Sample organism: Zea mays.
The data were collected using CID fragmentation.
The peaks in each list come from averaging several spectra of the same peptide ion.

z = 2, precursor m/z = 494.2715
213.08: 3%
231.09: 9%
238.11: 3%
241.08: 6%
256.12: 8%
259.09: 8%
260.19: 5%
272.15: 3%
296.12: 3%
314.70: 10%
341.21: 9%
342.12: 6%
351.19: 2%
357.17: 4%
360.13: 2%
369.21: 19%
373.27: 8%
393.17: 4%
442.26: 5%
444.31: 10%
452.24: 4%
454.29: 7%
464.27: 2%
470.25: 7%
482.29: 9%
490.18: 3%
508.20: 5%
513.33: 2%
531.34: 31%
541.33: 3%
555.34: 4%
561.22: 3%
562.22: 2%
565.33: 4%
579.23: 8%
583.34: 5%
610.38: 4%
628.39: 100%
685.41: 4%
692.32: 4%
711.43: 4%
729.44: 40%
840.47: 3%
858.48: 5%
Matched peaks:
628.39 → y6
729.44 → y7
531.34 → y5
369.21 → PSAL internal
444.31 → y4
314.70 → y6^2+
482.29 → PSALL internal
231.09 → a2
373.27 → y3
256.12 → PSA internal
259.09 → b2
342.12 → b3-18
241.08 → b2-18
260.19 → y2
858.48 → y8
357.17 → TPSA internal
711.43 → y7-18
610.38 → y6-18
238.11 → PSA-18 internal
840.47 → y8-18
272.15 → SAL internal
513.33 → y5-18
360.13 → b3
What it could be:
1) EETPSALLK | 0.99
PTMs: none
Theoretical neutral mass: 986.5284 Da
Bonds covered: 7 of 8
Residues the ladder does not order: L8-K9